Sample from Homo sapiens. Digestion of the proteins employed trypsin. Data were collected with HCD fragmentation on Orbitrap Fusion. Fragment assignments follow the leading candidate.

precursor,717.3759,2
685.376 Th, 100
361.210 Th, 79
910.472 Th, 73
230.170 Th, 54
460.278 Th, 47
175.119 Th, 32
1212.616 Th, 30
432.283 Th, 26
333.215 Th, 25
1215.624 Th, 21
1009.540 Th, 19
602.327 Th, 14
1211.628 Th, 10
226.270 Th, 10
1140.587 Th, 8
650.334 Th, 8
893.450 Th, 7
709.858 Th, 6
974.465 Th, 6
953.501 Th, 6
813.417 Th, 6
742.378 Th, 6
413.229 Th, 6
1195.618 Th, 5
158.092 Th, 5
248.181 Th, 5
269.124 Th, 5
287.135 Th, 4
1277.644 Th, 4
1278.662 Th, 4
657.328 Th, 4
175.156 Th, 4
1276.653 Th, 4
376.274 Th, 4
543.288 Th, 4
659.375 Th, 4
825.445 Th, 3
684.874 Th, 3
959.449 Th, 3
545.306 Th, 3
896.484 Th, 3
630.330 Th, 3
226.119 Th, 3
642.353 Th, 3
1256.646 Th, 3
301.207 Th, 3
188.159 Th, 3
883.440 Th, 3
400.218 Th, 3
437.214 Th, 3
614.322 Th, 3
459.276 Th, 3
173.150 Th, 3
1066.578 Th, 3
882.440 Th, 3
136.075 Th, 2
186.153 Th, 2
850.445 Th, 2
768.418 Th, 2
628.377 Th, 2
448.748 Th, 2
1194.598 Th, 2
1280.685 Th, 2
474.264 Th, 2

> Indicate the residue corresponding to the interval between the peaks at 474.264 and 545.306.
The interval measures 71.042 and matches alanine (A), residue mass 71.037.

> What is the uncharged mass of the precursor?
The expression (m/z − 1.00728) × 2 evaluates to 1432.737 Da.

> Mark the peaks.
y1-NH3 (158.092), y1 (175.119), int. PAG (226.119), intact tag (230.170), y2-NH3 (287.135), a1 (333.215), b1 (361.210), y3-NH3 (400.218), a2 (432.283), b2 (460.278), y4 (474.264), y5 (545.306), y6 (602.327), b4 (628.377), prec-CH4SO²⁺ (685.376), y8-CH4SO (742.378), y9-CH4SO (813.417), b7-CH4SO (825.445), b8-CH4SO (896.484), y10-CH4SO (910.472), b9-CH4SO (953.501), y10 (974.465), y11-CH4SO (1009.540)

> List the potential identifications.
1) (tmt)-MVPAGM(ox)GAGLER	99%

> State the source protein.
Heterogeneous nuclear ribonucleoprotein M (HNRNPM, P52272), residues 532 to 543.

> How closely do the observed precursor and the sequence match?
Referenced to the computed m/z of 717.3757, the error is +0.2 ppm.

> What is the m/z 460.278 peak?
m/z 460.278 is due to b2, that is, the first 2 residues (MV), charge 1+.

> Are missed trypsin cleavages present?
None were missed.